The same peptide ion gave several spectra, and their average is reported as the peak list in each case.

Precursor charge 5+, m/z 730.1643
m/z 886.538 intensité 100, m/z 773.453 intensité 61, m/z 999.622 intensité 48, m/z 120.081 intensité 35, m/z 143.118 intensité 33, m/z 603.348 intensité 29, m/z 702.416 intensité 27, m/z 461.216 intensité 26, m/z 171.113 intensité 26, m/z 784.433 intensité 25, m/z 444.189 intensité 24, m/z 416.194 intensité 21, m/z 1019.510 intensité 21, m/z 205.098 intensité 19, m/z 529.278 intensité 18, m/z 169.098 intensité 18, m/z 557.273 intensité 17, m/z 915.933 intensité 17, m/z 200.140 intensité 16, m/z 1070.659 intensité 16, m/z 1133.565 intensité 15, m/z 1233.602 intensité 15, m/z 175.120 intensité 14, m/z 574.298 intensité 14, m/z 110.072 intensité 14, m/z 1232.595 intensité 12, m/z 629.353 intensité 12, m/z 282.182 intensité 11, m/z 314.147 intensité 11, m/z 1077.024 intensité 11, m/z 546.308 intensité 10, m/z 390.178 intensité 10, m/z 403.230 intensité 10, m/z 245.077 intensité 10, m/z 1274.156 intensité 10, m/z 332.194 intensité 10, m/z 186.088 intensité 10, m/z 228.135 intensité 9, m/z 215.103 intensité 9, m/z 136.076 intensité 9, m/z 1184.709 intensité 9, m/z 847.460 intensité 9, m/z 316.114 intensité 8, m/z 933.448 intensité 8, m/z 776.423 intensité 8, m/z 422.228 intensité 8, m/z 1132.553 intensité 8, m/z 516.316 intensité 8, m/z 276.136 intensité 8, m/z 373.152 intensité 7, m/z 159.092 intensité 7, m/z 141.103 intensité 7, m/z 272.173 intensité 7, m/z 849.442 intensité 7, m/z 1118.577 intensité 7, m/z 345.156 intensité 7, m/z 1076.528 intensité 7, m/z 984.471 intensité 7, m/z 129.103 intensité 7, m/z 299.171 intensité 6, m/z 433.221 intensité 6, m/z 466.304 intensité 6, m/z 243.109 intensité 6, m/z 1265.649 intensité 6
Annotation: [(120.081, "F immonium"), (143.118, "a_2"), (171.113, "b_2"), (1019.510, "y_9"), (915.933, "y_16++"), (175.120, "y_1"), (110.072, "H immonium"), (629.353, "y_5"), (282.182, "internal PAI"), (1077.024, "y_19++ isotope"), (847.460, "y_7"), (316.114, "internal DEA"), (776.423, "y_6"), (849.442, "y_23+++"), (1118.577, "y_10"), (1076.528, "y_19++"), (984.471, "y_17++"), (466.304, "internal PAIIA"), (1265.649, "y_11")]
Matches:
* AVVDEAEATNTPAIIAIHPSEHDFVGDAFFAHVR | 90%
PTMs: none; Elemental formula: C164H244N44O51; Explained intensity: 26%; Order taken from the database: A1-V2, V3-T11, P12-I15, A16-I17, P19-D23, G26-D27, F30-V33

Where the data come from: The biological material was derived from Escherichia coli. Fragmentation used: HCD.